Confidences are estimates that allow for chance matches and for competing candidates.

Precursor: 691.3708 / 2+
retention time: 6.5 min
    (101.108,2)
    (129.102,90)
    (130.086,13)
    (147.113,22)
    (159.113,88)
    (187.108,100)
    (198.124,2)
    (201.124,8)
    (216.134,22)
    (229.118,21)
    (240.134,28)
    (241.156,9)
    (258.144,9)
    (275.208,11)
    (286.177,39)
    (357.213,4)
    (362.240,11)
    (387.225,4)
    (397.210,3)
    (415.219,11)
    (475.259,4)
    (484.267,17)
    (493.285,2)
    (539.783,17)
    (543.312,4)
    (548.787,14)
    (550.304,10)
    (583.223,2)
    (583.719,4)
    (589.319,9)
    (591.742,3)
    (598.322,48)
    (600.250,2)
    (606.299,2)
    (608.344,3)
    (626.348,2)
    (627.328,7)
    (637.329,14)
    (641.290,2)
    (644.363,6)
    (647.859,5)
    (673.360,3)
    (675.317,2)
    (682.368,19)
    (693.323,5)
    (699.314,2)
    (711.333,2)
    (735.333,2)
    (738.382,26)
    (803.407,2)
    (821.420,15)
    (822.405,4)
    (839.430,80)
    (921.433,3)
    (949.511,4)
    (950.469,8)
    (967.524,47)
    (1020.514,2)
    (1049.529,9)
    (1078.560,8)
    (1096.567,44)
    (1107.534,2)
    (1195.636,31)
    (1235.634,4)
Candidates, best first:
  SVVEKTTSGMSKK 0.99
Mods: none
Chemical formula: C57H104N16O21S
Calculated mass: 1380.7283 Da
Precursor error: -0.9 ppm
Precursor neutral mass: 1380.727 Da
Stretches of unproven order: none
Assignments:
    (101.108,2) [imm(K)]
    (129.102,90) [y1-18]
    (130.086,13) [y1-17]
    (147.113,22) [y1]
    (159.113,88) [a2]
    (187.108,100) [b2]
    (198.124,2) [int(SK-18)]
    (201.124,8) [int(VE-28)]
    (216.134,22) [int(SK)]
    (229.118,21) [int(VE)]
    (240.134,28) [int(EK-18)]
    (241.156,9) [?]
    (258.144,9) [int(EK)]
    (275.208,11) [y2]
    (286.177,39) [b3]
    (357.213,4) [int(VEK)]
    (362.240,11) [y3]
    (387.225,4) [a4]
    (397.210,3) [b4-18]
    (415.219,11) [b4]
    (475.259,4) [y9-18^2+]
    (484.267,17) [y9^2+]
    (493.285,2) [y4]
    (539.783,17) [y10-18^2+]
    (543.312,4) [b5]
    (548.787,14) [y10^2+]
    (550.304,10) [y5]
    (583.223,2) [?]
    (583.719,4) [?]
    (589.319,9) [y11-18^2+]
    (591.742,3) [?]
    (598.322,48) [y11^2+]
    (600.250,2) [?]
    (606.299,2) [?]
    (608.344,3) [?]
    (626.348,2) [b6-18]
    (627.328,7) [?]
    (637.329,14) [y6]
    (641.290,2) [?]
    (644.363,6) [b6]
    (647.859,5) [y12^2+]
    (673.360,3) [?]
    (675.317,2) [?]
    (682.368,19) [precursor-18^2+]
    (693.323,5) [?]
    (699.314,2) [?]
    (711.333,2) [?]
    (735.333,2) [?]
    (738.382,26) [y7]
    (803.407,2) [?]
    (821.420,15) [y8-18]
    (822.405,4) [y8-17]
    (839.430,80) [y8]
    (921.433,3) [?]
    (949.511,4) [y9-18]
    (950.469,8) [?]
    (967.524,47) [y9]
    (1020.514,2) [b10]
    (1049.529,9) [?]
    (1078.560,8) [y10-18]
    (1096.567,44) [y10]
    (1107.534,2) [b11]
    (1195.636,31) [y11]
    (1235.634,4) [b12]

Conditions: Organism: Homo sapiens. Experimental condition: material: ejaculated spermatozoa. The protease used was trypsin. Spectra were acquired by HCD fragmentation.